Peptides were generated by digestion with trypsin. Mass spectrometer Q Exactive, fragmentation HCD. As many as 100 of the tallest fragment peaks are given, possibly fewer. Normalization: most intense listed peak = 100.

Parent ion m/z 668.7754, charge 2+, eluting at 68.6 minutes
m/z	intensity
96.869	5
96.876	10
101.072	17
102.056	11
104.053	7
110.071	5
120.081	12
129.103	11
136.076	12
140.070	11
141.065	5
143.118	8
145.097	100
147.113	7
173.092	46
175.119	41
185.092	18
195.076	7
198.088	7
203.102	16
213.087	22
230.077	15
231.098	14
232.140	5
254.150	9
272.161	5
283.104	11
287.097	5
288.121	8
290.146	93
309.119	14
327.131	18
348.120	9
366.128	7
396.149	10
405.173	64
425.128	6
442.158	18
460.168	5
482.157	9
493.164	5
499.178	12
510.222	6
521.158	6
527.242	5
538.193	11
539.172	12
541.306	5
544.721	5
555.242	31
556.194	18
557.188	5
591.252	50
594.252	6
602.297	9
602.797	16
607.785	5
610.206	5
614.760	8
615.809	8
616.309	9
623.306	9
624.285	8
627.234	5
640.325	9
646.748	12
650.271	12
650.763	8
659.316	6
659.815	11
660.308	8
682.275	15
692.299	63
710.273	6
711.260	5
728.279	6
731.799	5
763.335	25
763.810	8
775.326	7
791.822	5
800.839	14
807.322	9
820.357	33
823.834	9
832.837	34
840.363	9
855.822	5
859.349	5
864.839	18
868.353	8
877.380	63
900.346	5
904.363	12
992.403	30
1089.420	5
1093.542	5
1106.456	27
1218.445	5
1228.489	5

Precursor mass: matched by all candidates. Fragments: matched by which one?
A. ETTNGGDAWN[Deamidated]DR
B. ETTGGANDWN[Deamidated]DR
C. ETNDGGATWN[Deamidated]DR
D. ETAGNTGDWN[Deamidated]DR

C = ETNDGGATWN[Deamidated]DR.

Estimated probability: 99%
Fragment annotation: 145.097: int. AT-CO; 290.146: y2; 405.173: y3; 692.299: y5; 877.380: y8; 591.252: y4; 173.092: int. AT; 175.119: y1; 820.357: y7; 992.403: y9; 1106.456: y10; 763.335: y6; 213.087: b2-H2O; 442.158: b4-H2O; 327.131: b3-H2O; 203.102: a2; 230.077: int. ND; 231.098: b2; 499.178: b5-H2O; 102.056: a1; 728.279: b8-H2O; 460.168: b4; 627.234: b7-H2O; 287.097: int. NDG; 544.721: y10-H2O++; 1089.420: y10-NH3; 557.188: b6-NH3